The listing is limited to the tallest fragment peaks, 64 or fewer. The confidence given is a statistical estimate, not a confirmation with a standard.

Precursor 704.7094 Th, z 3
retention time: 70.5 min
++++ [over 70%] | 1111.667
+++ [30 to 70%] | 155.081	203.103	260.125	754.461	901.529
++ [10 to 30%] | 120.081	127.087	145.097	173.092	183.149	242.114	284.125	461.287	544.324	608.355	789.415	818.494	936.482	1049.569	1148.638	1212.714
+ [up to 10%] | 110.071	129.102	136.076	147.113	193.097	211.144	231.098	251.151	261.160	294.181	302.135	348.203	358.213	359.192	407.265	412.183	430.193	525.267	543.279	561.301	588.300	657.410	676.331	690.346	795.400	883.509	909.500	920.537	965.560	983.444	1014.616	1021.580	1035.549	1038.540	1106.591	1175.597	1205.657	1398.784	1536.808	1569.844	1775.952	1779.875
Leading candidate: ATEAGLGNGETPIFPIHIFK
Conf.: 99%
Theoretical neutral mass: 2111.1051 Da
Precursor mass error: +0.6 ppm
Intensity explained: 68%
Cleavages seen: 15 of 19
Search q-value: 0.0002
Precursor neutral mass: 2111.106 Da
Peptide ends: one end was not made by the enzyme
Residues whose order the peaks leave open: A1-T2, A4-G5, G7-N8, G9-E10
Fragment matches:
- immonium H, 110.071
- immonium F, 120.081
- y1-H2O, 129.102
- a2, 145.097
- y1, 147.113
- b2-H2O, 155.081
- b2, 173.092
- int(PI-CO), 183.149
- int(TE-CO), 203.103
- int(PI), 211.144
- int(TE), 231.098
- int(IH), 251.151
- int(IF), 261.160
- b3-H2O, 284.125
- y2, 294.181
- b3, 302.135
- int(PIH), 348.203
- int(PIF), 358.213
- y3, 407.265
- b5-H2O, 412.183
- b5, 430.193
- int(PIHI), 461.287
- b6-H2O, 525.267
- b6, 543.279
- y4, 544.324
- int(PIHIF), 608.355
- y5, 657.410
- y6, 754.461
- y7, 901.529
- b11-H2O, 983.444
- y8, 1014.616
- y9, 1111.667
- y10, 1212.714
- y12, 1398.784
- y14, 1569.844

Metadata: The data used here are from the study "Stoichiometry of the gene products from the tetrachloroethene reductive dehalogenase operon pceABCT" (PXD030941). Peptides were produced with trypsin as the protease. The spectra were recorded on Orbitrap Exploris 480.